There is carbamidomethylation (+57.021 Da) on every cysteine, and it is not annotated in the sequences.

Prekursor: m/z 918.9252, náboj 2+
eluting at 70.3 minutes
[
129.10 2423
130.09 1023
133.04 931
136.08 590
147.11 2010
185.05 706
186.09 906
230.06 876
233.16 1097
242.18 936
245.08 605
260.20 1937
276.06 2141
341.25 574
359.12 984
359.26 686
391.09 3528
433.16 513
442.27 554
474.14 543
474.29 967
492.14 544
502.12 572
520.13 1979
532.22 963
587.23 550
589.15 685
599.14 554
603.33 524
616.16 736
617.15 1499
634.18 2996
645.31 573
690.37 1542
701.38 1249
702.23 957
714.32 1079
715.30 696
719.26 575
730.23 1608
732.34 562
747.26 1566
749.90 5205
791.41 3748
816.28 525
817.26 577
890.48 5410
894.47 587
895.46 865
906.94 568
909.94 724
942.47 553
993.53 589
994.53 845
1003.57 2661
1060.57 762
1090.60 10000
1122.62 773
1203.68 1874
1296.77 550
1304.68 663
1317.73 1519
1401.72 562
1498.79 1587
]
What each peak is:
y1-18	129.10
y1-17	130.09
a1	133.04
y1	147.11
y2-18	242.18
internal DE	245.08
y2	260.20
b2	276.06
y3-18	341.25
internal DEN	359.12
y3	359.26
b3	391.09
internal TSED	433.16
y4	474.29
a4	492.14
b4-18	502.12
b4	520.13
y5	603.33
b5-18	616.16
b5-17	617.15
b5	634.18
y6	690.37
a6	719.26
b6-17	730.23
b6	747.26
y7	791.41
b7-18	816.28
b7-17	817.26
y8	890.48
y9	1003.57
y10	1090.60
y11	1203.68
y12	1317.73
Suggested sequence: CDDENISIVTSEDVLK
Certainty: fairly confident
Modified residues: only the fixed ones | Elemental formula: C75H125N19O32S | Monoisotopic mass: 1835.8459 Da | Error: -5.5 ppm | Precursor neutral mass: 1835.836 Da

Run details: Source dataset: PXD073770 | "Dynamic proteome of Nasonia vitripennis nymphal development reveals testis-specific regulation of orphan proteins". In terms of species, the sample is from Nasonia vitripennis. The protein sample was treated with trypsin for digestion. The instrument was Q Exactive HF.